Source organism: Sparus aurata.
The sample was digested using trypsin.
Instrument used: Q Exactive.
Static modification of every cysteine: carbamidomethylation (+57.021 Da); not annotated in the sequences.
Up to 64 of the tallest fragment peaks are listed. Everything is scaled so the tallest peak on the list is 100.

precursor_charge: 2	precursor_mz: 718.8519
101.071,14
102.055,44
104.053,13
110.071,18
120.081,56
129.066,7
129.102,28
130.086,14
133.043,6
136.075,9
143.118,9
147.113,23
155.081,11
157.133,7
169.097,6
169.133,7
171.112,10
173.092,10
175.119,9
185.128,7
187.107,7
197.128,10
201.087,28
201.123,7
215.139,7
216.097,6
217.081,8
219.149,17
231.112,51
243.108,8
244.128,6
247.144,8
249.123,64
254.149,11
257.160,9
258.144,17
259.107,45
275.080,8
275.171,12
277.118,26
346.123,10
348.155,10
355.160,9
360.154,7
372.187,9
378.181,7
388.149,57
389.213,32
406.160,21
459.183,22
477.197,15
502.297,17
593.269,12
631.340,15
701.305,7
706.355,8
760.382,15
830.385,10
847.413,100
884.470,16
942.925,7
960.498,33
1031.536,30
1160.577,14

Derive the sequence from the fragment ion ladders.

Precursor (2+) at m/z 718.8519: neutral mass 1435.689 Da.

y ions in order from the C-terminus, measured from water plus a proton (19.018):
y1 147.113: +128.095 = K
y2 275.171: +128.058 = Q
y3 389.213: +114.042 = N
y4 502.297: +113.084 = L/I
y5 631.340: +129.043 = E
y6 760.382: +129.042 = E
y7 847.413: +87.031 = S
y8 960.498: +113.085 = L/I
y9 1031.536: +71.038 = A
y10 1160.577: +129.041 = E
Step from the final y ion to the whole peptide (MH+): 276.12 = a gap that fits E + F (order open)

Take a proton (1.007) as the start and read the b series from the N-terminus:
b2 277.118: +276.111 = a gap that fits E + F (order open)
b3 406.160: +129.042 = E
b4 477.197: +71.037 = A

Sequence with mass gaps: <276.111>EALSEELNQK. Each L may be isoleucine.

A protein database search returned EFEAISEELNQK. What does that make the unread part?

EF accounts for the 276.111 gap (calc. 276.111).
Total: 1435.683 Da calculated, 1435.689 Da from the precursor.

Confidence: confident, 99%
Fragment ions: 147.113 -> y1; 275.171 -> y2; 389.213 -> y3; 502.297 -> y4; 631.340 -> y5; 760.382 -> y6; 847.413 -> y7; 960.498 -> y8; 1031.536 -> y9; 1160.577 -> y10; 277.118 -> b2; 406.160 -> b3; 477.197 -> b4; 129.102 -> y1-H2O; 130.086 -> y1-NH3; 257.160 -> y2-H2O; 258.144 -> y2-NH3; 372.187 -> y3-NH3; 830.385 -> y7-NH3; 259.107 -> b2-H2O; 388.149 -> b3-H2O; 459.183 -> b4-H2O; 102.055 -> a1; 249.123 -> a2; 157.133 -> internal-AI-CO; 173.092 -> internal-EA-CO; 185.128 -> internal-AI; 201.087 -> internal-EA; 201.123 -> internal-IS; 217.081 -> internal-SE; 243.108 -> internal-NQ; 346.123 -> internal-SEE; 348.155 -> internal-FEA; 101.071 -> Q immonium; 120.081 -> F immonium